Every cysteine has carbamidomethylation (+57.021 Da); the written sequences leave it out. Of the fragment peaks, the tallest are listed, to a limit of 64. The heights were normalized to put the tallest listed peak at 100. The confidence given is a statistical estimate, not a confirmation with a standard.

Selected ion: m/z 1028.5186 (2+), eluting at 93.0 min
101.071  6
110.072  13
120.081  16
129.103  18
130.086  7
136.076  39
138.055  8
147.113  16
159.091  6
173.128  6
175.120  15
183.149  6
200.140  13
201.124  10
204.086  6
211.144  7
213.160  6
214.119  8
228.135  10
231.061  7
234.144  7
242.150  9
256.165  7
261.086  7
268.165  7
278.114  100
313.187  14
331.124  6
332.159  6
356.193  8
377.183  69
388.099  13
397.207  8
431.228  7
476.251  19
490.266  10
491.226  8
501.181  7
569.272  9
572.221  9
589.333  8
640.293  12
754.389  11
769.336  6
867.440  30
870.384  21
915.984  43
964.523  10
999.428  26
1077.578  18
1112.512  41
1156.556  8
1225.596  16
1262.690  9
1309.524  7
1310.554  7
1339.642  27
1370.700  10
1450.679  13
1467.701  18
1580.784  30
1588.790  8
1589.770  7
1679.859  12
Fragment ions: 147.113 = y1 +K, 234.144 = y2 +S, 397.207 = y3 +Y, 640.293 = y5 +NE, 769.336 = y6 +E, 870.384 = y7 +T, 999.428 = y8 +E, 1112.512 = y9 +L, 1225.596 = y10 +I, 1339.642 = y11 +N, 1467.701 = y12 +Q, 1580.784 = y13 +L, 1679.859 = y14 +V, 278.114 = b2 +YN, 377.183 = b3 +V, 476.251 = b4 +V, 589.333 = b5 +L, 129.103 = y1-H2O, 130.086 = y1-NH3, 1450.679 = y12-NH3, 261.086 = b2-NH3, 200.140 = int. NI-CO, 213.160 = int. VL, 214.119 = int. NV, 228.135 = int. NI, 242.150 = int. LQ, 313.187 = int. NVV, 356.193 = int. LQN, 101.071 = Imm-Q, 136.076 = Imm-Y
Suggested sequence: YNVVLQNILETENEYSK
Probability correct: 99%
Modified residues: none
Elemental formula: C91H142N22O32
Theoretical neutral mass: 2055.0161 Da
Backbone bonds with an ion: 14 of 16
Source protein: Rho guanine nucleotide exchange factor 7 (ARHGEF7, Q14155)
Species: Homo sapiens
Neutral mass: 2055.023 Da

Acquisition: Taxonomy: Homo sapiens. Recorded for this sample: material: bladder tissue; method: LC-MS/MS, Q Exactive HF. Ions fragmented via HCD.